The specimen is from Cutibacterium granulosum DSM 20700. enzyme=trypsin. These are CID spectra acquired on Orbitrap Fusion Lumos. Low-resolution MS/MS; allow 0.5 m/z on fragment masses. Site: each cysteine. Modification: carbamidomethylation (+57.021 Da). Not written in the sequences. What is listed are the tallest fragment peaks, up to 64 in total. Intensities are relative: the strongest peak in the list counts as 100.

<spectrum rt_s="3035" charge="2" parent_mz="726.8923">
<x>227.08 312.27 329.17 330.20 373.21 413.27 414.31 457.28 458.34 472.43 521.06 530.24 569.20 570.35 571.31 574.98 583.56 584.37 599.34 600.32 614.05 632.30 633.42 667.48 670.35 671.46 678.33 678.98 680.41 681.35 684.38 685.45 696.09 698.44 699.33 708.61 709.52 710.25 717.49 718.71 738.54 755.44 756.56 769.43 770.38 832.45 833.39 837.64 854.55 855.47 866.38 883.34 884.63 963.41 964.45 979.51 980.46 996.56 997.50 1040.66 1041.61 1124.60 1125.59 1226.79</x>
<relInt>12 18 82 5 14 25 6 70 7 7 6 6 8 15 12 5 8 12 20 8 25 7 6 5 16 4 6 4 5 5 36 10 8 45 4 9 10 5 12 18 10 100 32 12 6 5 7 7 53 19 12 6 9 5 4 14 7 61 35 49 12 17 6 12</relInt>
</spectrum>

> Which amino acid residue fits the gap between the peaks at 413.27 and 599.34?
For a gap of 186.07, the match is tryptophan (W), with residue mass 186.08.

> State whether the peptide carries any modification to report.
No, nothing to report.

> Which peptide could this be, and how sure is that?
PEWWVANIKPGR
Confidence: 0.99

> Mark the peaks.
227.08  b2
312.27  y3-NH3
329.17  y3
413.27  b3
414.31  b3 iso1
457.28  y4
458.34  y4 iso1
521.06  y9++
570.35  y5
599.34  b4
600.32  b4 iso1
614.05  y10++
667.48  y6-NH3
670.35  a5
678.33  y11++
680.41  b5-H2O
684.38  y6
685.45  y6 iso1
698.44  b5
699.33  b5 iso1
755.44  y7
756.56  y7 iso1
769.43  b6
770.38  b6 iso1
837.64  y8-NH3
854.55  y8
855.47  y8 iso1
866.38  b7-NH3
883.34  b7
979.51  b8-NH3
980.46  b8-NH3 iso1
996.56  b8
997.50  b8 iso1
1040.66  y9
1041.61  y9 iso1
1124.60  b9
1125.59  b9 iso1
1226.79  y10

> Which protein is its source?
Large ribosomal subunit protein uL16 (rplP, U1ETN3), residues 90 to 101.